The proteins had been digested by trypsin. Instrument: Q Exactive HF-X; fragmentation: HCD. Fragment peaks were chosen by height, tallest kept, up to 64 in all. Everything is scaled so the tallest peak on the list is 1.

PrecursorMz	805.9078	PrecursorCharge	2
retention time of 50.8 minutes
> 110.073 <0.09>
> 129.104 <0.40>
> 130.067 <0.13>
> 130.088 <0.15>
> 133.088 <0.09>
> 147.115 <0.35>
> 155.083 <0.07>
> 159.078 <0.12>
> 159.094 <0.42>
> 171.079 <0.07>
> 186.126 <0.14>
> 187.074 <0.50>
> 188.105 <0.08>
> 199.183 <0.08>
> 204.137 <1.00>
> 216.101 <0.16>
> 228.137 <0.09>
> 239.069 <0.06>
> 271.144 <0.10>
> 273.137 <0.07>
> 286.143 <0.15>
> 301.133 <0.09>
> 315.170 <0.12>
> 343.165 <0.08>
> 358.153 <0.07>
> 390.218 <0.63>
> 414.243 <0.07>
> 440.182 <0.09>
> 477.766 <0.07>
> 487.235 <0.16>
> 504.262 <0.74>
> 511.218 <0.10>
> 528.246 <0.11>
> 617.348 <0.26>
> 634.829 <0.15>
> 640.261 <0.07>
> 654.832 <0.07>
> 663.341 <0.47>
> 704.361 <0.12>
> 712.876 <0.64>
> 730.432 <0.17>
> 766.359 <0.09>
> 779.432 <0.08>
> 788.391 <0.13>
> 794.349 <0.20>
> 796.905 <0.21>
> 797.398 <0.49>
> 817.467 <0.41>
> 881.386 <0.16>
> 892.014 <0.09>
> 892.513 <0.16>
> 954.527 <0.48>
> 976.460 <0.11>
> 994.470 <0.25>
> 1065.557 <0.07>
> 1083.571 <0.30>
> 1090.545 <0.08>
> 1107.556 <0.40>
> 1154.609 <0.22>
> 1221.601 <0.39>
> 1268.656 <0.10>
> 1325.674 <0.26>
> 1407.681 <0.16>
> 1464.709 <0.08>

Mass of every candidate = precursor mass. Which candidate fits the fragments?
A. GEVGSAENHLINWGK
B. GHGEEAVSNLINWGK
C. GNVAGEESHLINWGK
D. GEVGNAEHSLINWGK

Candidate D. Matching b and y ions: 20 for A, 12 for B, 17 for C and 27 for D.

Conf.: 0.99
Interpreted peaks: imm. H at 110.073 | y1-H2O at 129.104 | y1-NH3 at 130.088 | y1 at 147.115 | a2 at 159.078 | imm. W at 159.094 | y2-H2O at 186.126 | b2 at 187.074 | y2 at 204.137 | internal-IN at 228.137 | internal-VGN at 271.144 | internal-NW-CO at 273.137 | b3 at 286.143 | internal-NW at 301.133 | a4 at 315.170 | b4 at 343.165 | internal-NWG at 358.153 | y3 at 390.218 | b5-NH3 at 440.182 | y8(2+) at 477.766 | y4-NH3 at 487.235 | y4 at 504.262 | b6-NH3 at 511.218 | b6 at 528.246 | y5 at 617.348 | y11(2+) at 634.829 | b7-NH3 at 640.261 | y12-NH3(2+) at 654.832 | y12(2+) at 663.341 | y13-NH3(2+) at 704.361 | y13(2+) at 712.876 | y6 at 730.432 | a8 at 766.359 | b8 at 794.349 | precursor-H2O(2+) at 796.905 | precursor-NH3(2+) at 797.398 | y7 at 817.467 | b9 at 881.386 | y8 at 954.527 | b10-H2O at 976.460 | b10 at 994.470 | y9-H2O at 1065.557 | y9 at 1083.571 | b11 at 1107.556 | y10 at 1154.609 | b12 at 1221.601 | y11 at 1268.656 | y12 at 1325.674 | b13 at 1407.681 | b14 at 1464.709